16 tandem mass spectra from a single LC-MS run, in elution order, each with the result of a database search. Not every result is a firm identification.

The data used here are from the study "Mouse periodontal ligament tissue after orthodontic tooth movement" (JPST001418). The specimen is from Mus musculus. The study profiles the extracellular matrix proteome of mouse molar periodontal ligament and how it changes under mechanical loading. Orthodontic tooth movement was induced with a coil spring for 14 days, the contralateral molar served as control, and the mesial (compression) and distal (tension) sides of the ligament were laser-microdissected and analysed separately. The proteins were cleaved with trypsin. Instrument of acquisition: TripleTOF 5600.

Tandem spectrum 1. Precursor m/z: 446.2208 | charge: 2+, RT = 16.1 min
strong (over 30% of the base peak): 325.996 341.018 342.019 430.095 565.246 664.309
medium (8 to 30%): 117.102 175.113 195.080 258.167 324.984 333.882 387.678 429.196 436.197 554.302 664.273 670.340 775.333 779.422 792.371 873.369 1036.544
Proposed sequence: VQVEC[+71.0371]SR
How sure: good, 90%
Organism: Mus musculus
Annotated peaks:
y5 664.31
y4 565.25
y6 792.37
y6-17 775.33
y6-18^2 387.68
y3 436.20

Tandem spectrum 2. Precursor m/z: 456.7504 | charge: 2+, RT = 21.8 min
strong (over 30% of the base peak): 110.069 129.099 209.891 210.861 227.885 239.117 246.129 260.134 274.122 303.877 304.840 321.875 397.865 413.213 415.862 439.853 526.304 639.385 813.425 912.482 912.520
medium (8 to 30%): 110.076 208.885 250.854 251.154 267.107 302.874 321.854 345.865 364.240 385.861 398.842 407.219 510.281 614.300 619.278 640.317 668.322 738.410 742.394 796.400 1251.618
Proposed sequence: VC[+71.0371]LLHEK
How sure: good, 90%
Organism: Mus musculus
Annotated peaks:
y5 639.39
y6 813.43
Imm-H 110.07
y3 413.21
a2 246.13
b2 274.12
y4 526.30
y6^2 407.22
y6-17 796.40

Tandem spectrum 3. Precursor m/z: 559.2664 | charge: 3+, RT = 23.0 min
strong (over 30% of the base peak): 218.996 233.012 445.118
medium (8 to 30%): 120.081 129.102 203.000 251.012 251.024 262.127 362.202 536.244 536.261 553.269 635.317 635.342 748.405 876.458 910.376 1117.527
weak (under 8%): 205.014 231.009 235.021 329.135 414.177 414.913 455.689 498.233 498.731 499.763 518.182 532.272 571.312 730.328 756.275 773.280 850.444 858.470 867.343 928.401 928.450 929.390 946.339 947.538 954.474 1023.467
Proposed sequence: FNAHGDANTIVC[+71.0371]NTK
How sure: good, 90%
Organism: Mus musculus
Annotated peaks:
y4 536.24
y5 635.32
b9-18 910.38
y3 362.20
y6 748.41
p-18^3 553.27
y1-18 129.10
Imm-F 120.08
b9-18^2 455.69
b8^2 414.18
b9 928.40
b10-18 1023.47

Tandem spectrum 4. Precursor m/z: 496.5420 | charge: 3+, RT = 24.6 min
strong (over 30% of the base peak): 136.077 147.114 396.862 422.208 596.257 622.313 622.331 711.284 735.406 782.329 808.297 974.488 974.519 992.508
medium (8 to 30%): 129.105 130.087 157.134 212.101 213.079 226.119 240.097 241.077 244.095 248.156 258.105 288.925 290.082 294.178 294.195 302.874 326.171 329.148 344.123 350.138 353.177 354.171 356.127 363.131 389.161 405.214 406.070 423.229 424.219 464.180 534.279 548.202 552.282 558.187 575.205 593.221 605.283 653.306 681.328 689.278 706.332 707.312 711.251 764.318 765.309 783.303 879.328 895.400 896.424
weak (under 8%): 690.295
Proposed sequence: ENYGELADC[+71.0371]C[+71.0371]TK
How sure: good, 90%
Organism: Mus musculus
Annotated peaks:
y5 711.28
y4 596.26
y3 422.21
y6 782.33
y1 147.11
Imm-Y 136.08
b5 593.22
b2 244.10
b6-17 689.28
b4 464.18
int. YGE 350.14
y1-17 130.09
b5-18 575.21
y7 895.40
y6-18 764.32

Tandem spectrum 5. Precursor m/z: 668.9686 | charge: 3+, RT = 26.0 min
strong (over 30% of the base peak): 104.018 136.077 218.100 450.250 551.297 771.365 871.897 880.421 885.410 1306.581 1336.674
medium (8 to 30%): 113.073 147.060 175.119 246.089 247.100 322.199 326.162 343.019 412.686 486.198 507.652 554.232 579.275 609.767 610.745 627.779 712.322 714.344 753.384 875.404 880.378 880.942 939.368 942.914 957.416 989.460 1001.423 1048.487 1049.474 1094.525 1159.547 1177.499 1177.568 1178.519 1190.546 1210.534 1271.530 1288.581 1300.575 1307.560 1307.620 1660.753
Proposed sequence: C[+71.0371]APNNKEEYNGYTGAFR
How sure: good, 90%
Annotated peaks:
y15^2 880.42
y5 551.30
y8 885.41
y4 450.25
a2 218.10
y15-17^2 871.90
y7 771.37
y11 1306.58
Imm-Y 136.08
a1 147.06
y11-18 1288.58
b2 246.09
y9 1048.49
y6 714.34
y1 175.12
b8 957.42

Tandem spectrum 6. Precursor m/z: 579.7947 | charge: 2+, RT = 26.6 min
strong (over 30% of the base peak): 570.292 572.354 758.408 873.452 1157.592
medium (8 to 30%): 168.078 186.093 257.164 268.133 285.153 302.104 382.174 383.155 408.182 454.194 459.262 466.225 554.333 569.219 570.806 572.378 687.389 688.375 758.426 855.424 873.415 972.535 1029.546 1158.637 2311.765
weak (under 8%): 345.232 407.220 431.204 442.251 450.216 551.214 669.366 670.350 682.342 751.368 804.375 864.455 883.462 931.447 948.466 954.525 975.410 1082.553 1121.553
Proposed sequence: none found

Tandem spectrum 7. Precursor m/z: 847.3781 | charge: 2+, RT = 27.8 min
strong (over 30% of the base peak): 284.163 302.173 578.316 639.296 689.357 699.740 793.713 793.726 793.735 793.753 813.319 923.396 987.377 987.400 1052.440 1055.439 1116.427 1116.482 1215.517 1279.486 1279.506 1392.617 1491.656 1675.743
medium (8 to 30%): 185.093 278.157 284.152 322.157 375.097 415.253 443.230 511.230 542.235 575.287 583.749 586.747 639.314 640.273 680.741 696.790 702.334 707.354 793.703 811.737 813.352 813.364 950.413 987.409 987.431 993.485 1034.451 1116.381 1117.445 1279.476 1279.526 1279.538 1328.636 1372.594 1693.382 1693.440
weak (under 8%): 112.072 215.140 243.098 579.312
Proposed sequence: TTVLYEC[+71.0371]C[+71.0371]PGYM[+15.9949]R
How sure: good, 90%
Organism: Mus musculus
Annotated peaks:
y8 1116.43
y5 639.30
y7 987.38
b3-18 284.16
b3 302.17
y9 1279.49
y11 1491.66
b6-18 689.36
b8 1055.44
b5 578.32
b4 415.25
y6 813.35
y10^2 696.79
b6 707.35
b2-18 185.09
b11 1372.59
y2 322.16
y4 542.24

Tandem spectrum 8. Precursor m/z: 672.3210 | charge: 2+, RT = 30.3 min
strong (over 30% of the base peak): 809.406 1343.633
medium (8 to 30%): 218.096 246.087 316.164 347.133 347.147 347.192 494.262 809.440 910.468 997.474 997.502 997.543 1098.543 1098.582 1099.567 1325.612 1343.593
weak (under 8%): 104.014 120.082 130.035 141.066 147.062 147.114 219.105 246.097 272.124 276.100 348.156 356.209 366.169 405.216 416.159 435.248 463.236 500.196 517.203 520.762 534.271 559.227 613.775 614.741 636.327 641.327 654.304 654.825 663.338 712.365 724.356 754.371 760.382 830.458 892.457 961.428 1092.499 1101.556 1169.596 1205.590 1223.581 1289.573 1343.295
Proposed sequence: C[+71.0371]ATSTPAFFAEK
How sure: good, 90%
Organism: Mus musculus
Annotated peaks:
p 1343.63
y7 809.41
y9 997.50
a2 218.10
y8 910.47
b3 347.13
y10 1098.54
b2 246.09
y4 494.26
int. PAF 316.16
y3 347.19
b5-18 517.20
y5 641.33
b4-18 416.16
y11 1169.60
y1 147.11
y7^2 405.22
int. PAFFA 534.27
int. PAFF 463.24
Imm-F 120.08
y6 712.37
y8-18 892.46
int. FAE 348.16

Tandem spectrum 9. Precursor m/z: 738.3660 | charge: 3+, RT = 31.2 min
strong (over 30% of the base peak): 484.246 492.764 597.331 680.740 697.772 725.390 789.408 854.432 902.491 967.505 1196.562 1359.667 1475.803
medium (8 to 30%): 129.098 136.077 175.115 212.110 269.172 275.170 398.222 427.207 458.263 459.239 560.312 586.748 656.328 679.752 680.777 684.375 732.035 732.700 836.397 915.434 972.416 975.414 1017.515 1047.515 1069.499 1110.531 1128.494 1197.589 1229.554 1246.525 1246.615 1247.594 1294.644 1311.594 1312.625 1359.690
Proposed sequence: unknown

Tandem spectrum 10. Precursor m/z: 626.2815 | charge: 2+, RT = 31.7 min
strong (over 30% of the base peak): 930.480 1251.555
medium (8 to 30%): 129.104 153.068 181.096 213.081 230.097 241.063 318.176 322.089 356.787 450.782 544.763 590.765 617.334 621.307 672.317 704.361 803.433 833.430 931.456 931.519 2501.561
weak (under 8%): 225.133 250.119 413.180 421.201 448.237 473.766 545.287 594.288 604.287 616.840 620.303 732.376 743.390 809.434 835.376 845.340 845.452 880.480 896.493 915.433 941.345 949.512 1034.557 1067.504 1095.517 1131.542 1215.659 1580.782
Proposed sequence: C[+71.0371]M[+15.9949]PTFQFYK
How sure: good, 90%
Organism: Mus musculus
Annotated peaks:
p 1251.56
y7 930.48
b2 322.09
y6 833.43
y5 732.38

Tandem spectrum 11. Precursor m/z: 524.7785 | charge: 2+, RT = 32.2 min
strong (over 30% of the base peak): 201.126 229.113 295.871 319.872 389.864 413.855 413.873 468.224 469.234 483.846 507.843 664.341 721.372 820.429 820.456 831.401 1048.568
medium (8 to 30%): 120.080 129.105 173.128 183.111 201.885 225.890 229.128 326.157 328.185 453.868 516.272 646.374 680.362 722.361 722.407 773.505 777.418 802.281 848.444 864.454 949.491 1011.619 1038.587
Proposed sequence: VEVGPVC[+71.0371]FK
How sure: good, 90%
Organism: Mus musculus
Annotated peaks:
y6 721.37
y7 820.43
a2 201.13
b2 229.11
y5 664.34
y3 468.22
b3 328.19
p-17^2 516.27
Imm-F 120.08
y8 949.49

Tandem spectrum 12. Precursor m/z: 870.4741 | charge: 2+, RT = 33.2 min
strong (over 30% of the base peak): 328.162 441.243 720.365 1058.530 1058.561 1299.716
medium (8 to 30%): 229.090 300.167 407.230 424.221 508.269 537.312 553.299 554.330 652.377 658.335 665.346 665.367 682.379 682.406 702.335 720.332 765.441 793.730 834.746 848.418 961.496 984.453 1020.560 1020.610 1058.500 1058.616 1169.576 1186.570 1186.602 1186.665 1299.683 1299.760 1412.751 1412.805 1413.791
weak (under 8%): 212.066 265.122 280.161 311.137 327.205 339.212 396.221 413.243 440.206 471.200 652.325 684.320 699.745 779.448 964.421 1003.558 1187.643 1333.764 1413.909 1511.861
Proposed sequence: NNVILQPLQPDTPYK
How sure: firm, 99%
Elemental formula: C79H126N20O24
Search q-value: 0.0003
Organism: Mus musculus
Annotated peaks:
y9 1058.56
y6 720.37
b3 328.16
b4 441.24
b6 682.38
b5 554.33
y11 1299.68
y10-17 1169.58
b2 229.09
b13-18 1412.75
y12 1412.81
y3 407.23
y4 508.27
b4-17 424.22
y7 848.42
b5-17 537.31
y6-18 702.34
a3 300.17
b6-17 665.37
y10 1186.60
y8 961.50
b2-17 212.07
b7 779.45
b9-17 1003.56
y13 1511.86
b3-17 311.14
int. NVI 327.21

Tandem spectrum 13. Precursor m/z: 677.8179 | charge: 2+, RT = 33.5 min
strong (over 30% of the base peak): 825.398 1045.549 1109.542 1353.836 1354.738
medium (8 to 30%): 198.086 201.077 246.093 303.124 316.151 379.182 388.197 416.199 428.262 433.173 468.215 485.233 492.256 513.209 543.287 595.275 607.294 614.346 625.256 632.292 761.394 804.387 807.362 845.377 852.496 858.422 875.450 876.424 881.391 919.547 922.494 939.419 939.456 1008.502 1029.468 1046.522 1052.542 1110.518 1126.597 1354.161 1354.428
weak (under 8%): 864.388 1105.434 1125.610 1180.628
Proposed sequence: AC[+71.0371]GLNFADLM[+15.9949]GR
How sure: good, 90%
Organism: Mus musculus
Annotated peaks:
y7 825.40
y10 1109.54
y10-64 1045.55
y8 939.42
b5-17 513.21
y5 607.29
b4 416.20
b2 246.09
y4 492.26
y3 379.18
y7-64 761.39
y9 1052.54
y4-64 428.26
b8-18 845.38

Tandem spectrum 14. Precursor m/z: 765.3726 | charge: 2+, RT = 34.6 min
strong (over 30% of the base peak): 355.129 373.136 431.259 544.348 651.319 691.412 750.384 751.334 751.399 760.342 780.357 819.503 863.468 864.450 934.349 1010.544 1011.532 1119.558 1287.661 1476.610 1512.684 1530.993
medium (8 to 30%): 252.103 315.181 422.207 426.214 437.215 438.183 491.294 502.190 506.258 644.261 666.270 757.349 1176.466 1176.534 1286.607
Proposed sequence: ENEFFIVTQTC[+71.0371]K
How sure: good, 90%
Organism: Mus musculus
Annotated peaks:
y7 863.47
y5 651.32
b3-18 355.13
y6 750.38
b3 373.14
y8 1010.54
b6 780.36
b4-18 502.19
y3 422.21

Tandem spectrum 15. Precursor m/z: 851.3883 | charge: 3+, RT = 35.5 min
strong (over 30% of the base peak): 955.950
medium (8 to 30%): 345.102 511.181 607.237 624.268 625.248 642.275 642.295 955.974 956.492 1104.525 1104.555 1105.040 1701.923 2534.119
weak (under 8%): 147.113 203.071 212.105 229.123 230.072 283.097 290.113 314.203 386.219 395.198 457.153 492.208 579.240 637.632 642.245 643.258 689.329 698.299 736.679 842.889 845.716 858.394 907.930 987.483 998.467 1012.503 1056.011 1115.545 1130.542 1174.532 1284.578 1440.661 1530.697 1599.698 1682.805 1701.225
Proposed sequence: DDNPSLPPFERPEAEAMC[+71.0371]TSFK
How sure: good, 90%
Organism: Mus musculus
Annotated peaks:
y16^2 955.95
b6-18 624.27
b5-18 511.18
b6 642.28
y19^2 1104.53
b6-17 625.25
b3 345.10
y12 1440.66
y7 858.39
y17^2 1012.50
y18^2 1056.01
y1 147.11
a2 203.07
p-17^3 845.72
int. NP 212.11
y11 1284.58

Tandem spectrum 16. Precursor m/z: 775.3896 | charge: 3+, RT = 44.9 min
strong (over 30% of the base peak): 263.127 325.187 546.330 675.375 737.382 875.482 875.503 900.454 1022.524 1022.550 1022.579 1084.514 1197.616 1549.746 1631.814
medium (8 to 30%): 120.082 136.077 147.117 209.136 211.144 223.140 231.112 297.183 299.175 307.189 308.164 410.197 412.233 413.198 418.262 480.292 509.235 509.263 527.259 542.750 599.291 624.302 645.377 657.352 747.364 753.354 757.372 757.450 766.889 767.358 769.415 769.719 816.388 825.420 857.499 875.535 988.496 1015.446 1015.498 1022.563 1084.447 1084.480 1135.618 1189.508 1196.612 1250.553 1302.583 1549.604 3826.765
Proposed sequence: NPLSDPLYDC[+71.0371]IFTVEGAGLTK
How sure: good, 90%
Organism: Mus musculus
Annotated peaks:
y7 675.38
y6 546.33
y10 1022.55
b8 900.45
y9 875.48
b7 737.38
b3 325.19
y4 418.26
b10 1189.51
y11 1135.62
b3-17 308.16
y7-18 657.35
Imm-Y 136.08
p-17^3 769.72
b6 624.30
b11 1302.58
Imm-F 120.08
b5-18 509.24